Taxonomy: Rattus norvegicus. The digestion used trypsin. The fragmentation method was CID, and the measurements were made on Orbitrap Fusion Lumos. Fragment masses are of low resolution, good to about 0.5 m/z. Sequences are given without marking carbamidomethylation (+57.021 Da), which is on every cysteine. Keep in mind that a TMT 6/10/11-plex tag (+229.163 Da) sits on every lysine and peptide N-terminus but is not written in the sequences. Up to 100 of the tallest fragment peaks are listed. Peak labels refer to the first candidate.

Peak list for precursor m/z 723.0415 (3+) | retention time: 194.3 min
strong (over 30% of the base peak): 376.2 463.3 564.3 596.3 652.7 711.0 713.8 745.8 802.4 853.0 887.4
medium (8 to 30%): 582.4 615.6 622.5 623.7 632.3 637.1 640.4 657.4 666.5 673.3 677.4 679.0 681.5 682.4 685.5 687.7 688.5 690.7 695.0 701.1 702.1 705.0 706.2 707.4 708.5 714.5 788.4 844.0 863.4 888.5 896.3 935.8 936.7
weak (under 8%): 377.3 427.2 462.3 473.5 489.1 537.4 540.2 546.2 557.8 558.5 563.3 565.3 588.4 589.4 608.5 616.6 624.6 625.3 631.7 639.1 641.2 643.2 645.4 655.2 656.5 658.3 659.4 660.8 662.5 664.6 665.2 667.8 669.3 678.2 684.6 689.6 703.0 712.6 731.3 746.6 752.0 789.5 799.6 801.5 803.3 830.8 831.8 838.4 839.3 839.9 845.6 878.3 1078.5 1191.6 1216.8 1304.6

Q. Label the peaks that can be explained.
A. 376.2 -> y1 +K | 463.3 -> y2 +S | 564.3 -> y3 +T | 677.4 -> y4 +I | 863.4 -> y6 +GE | 1078.5 -> b7 | 1191.6 -> b8 +L | 596.3 -> b8^2 | 1304.6 -> b9 +I | 652.7 -> b9^2 | 681.5 -> b10^2 +G | 745.8 -> b11^2 +E | 802.4 -> b12^2 +I | 853.0 -> b13^2 +T | 788.4 -> y5-H2O | 708.5 -> y11-H2O^2 | 844.0 -> b13-H2O^2 | 887.4 -> b14-H2O^2 | 377.3 -> y1 isotope | 565.3 -> y3 isotope | 678.2 -> y4 isotope

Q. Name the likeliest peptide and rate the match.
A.
1. EYDPDDNLIGEITSK (confidence 0.99)

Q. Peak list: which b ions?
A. b7, b8, b9, b10, b11, b12 and b13.

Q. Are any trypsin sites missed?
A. Missed sites: 0.